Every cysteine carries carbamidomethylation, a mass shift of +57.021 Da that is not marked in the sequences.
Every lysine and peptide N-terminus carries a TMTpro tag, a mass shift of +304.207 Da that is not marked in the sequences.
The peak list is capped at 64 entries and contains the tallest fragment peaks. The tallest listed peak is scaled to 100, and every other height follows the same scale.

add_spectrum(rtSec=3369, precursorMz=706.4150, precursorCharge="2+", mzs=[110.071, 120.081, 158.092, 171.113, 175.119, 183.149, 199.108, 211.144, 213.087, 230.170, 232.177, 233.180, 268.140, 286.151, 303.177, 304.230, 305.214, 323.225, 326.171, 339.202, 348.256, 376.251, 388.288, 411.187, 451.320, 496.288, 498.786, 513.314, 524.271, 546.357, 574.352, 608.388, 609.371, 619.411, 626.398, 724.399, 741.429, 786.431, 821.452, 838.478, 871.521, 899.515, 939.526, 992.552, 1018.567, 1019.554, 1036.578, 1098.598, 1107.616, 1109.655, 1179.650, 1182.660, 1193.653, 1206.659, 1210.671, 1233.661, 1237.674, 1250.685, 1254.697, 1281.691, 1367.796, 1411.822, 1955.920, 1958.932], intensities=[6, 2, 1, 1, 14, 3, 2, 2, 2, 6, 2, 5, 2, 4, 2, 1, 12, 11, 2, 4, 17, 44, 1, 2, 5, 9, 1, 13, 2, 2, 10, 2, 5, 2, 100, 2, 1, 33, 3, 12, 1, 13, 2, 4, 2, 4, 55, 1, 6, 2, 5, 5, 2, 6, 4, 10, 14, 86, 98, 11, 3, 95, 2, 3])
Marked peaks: y1 = 175.119 | y2 = 303.177 | y4 = 513.314 | y5 = 626.398 | y6 = 741.429 | y7 = 838.478 | y8 = 939.526 | y9 = 1036.578 | b1 = 376.251 | b3 = 574.352 | b5 = 786.431 | b6 = 899.515 | b8 = 1109.655 | y1-17 = 158.092 | y2-17 = 286.151 | y4-17 = 496.288 | y5-17 = 609.371 | y6-17 = 724.399 | y7-17 = 821.452 | y9-18 = 1018.567 | y9-17 = 1019.554 | a1 = 348.256 | a3 = 546.357 | a6 = 871.521 | p = 1411.822 | internal-PT-28 = 171.113 | internal-LP-28 = 183.149 | internal-PT = 199.108 | internal-LP = 211.144 | internal-PD = 213.087 | internal-PDL = 326.171 | internal-PIQ = 339.202 | internal-PTPD = 411.187 | internal-PTPDL = 524.271 | cleaved tag = 305.214
Leading candidate: APTPDLPIQR
How sure: 99%
Could also be: -
Modified residues: only the fixed ones; Intensity explained: 61%; Cleavages seen: 8 of 9; Neutral mass: 1410.815 Da; Order not fixed by the main ion series: P7-I8

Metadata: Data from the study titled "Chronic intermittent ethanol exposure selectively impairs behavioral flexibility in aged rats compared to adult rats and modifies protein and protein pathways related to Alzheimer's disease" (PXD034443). This sample is of Rattus norvegicus origin. Recorded for this sample: material: hippocampus; time: aged (70 weeks old at start); tmt mix: ethanol gavage and water gavage rats; fraction: 23. Proteins were cut into peptides with trypsin. MS instrument: Q Exactive HF.